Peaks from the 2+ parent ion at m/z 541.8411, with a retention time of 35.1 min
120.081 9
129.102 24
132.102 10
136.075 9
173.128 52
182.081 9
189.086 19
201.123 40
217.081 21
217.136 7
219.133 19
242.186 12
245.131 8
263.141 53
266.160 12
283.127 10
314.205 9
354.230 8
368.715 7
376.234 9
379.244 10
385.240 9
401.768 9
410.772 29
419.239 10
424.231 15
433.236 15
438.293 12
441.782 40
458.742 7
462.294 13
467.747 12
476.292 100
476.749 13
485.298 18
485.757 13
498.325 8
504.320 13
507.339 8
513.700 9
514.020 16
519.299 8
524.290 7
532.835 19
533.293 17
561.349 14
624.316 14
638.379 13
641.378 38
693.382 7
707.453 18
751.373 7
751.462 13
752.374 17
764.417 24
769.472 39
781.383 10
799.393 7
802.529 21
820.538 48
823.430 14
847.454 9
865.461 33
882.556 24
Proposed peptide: SLIKHKIML [99%]
Precursor mass error: -0.5 ppm | Bond coverage: 8 of 8 | From protein: V-type proton ATPase catalytic subunit A (ATP6V1A, P38606) | Position in protein: 160-168 | Precursor neutral mass: 1081.668 Da | Order not shown by the fragments: none
Identified fragments:
120.081 9 ?
129.102 24 ?
132.102 10 y1+
136.075 9 ?
173.128 52 a2+
182.081 9 ?
189.086 19 ?
201.123 40 b2+
217.081 21 ?
217.136 7 ?
219.133 19 ?
242.186 12 int(IK)
245.131 8 y2-H2O+
263.141 53 y2+
266.160 12 int(KH)
283.127 10 ?
314.205 9 b3+
354.230 8 b6++
368.715 7 ?
376.234 9 ?
379.244 10 int(IKH)
385.240 9 y6++
401.768 9 b7-H2O++
410.772 29 b7++
419.239 10 ?
424.231 15 ?
433.236 15 ?
438.293 12 ?
441.782 40 y7++
458.742 7 ?
462.294 13 ?
467.747 12 ?
476.292 100 b8++
476.749 13 ?
485.298 18 ?
485.757 13 ?
498.325 8 y8++
504.320 13 y4+
507.339 8 int(IKHK)
513.700 9 ?
514.020 16 ?
519.299 8 ?
524.290 7 ?
532.835 19 prec-H2O++
533.293 17 ?
561.349 14 b5-H2O+
624.316 14 ?
638.379 13 ?
641.378 38 y5+
693.382 7 ?
707.453 18 b6+
751.373 7 ?
751.462 13 ?
752.374 17 ?
764.417 24 ?
769.472 39 y6+
781.383 10 ?
799.393 7 ?
802.529 21 b7-H2O+
820.538 48 b7+
823.430 14 ?
847.454 9 ?
865.461 33 ?
882.556 24 y7+

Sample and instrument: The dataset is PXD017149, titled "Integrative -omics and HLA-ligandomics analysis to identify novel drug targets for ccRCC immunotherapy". This sample is of Homo sapiens origin. Sample conditions: material: tumor tissue; clinical group: clear cell renal cell carcinoma; extract: HLA class I peptides (W6/32 immunoprecipitation). There was no protease digestion in this experiment. The fragmentation method was HCD, and the measurements were made on LTQ Orbitrap.